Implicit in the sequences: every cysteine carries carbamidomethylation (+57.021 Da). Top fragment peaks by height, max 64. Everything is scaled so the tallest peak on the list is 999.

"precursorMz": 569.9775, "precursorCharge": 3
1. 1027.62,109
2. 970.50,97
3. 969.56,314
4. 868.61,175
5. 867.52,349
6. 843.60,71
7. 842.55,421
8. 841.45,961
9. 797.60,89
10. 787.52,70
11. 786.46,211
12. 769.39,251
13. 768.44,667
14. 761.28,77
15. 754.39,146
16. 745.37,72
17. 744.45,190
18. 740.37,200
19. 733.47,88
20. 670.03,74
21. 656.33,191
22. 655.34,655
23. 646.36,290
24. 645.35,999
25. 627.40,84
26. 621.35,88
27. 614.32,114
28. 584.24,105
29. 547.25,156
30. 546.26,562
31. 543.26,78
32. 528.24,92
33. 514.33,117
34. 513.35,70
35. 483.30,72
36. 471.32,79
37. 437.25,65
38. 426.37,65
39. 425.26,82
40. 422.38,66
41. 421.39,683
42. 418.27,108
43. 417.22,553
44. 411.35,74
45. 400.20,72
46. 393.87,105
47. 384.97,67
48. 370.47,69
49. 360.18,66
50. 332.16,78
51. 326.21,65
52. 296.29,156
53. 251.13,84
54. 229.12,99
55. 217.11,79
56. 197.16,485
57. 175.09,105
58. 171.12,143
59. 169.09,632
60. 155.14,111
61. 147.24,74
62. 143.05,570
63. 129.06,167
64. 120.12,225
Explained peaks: 175.09 y1, 360.18 y4, 417.22 y5, 546.26 y6, 645.35 y7, 744.45 y8, 841.45 y9, 421.39 y9^2, 251.13 b2, 513.35 b4, 584.24 b5, 655.34 b6, 768.44 b7, 384.97 b7^2, 867.52 b8, 400.20 y5-NH3, 528.24 y6-H2O, 425.26 b8-H2O^2, 627.40 y7-H2O or a6, 120.12 imm(F), 418.27 y5 iso1, 547.25 y6 iso1, 656.33 b6 iso1, 745.37 y8 iso1, 769.39 b7 iso1, 842.55 y9 iso1, 868.61 b8 iso1
Assignment: LHDFAALVPVVEGAGGR (99%)
Chemical formula: C77H122N22O22 | Precursor error: +0.2 ppm | Intensity explained: 59% | Backbone bonds with an ion: 12 of 16 | Observed mass: 1706.911 Da | Order taken from the database: L1-H2, D3-F4, A14-G16

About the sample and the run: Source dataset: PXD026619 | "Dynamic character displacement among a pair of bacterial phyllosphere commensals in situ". The study covers Rhizobium sp. Leaf68 and Sphingomonas sp. Leaf257. Protease for the digest: trypsin. Mass spectrometer: Orbitrap Fusion. Fragmentation method: HCD. Expect fragment mass errors of up to 0.5 m/z.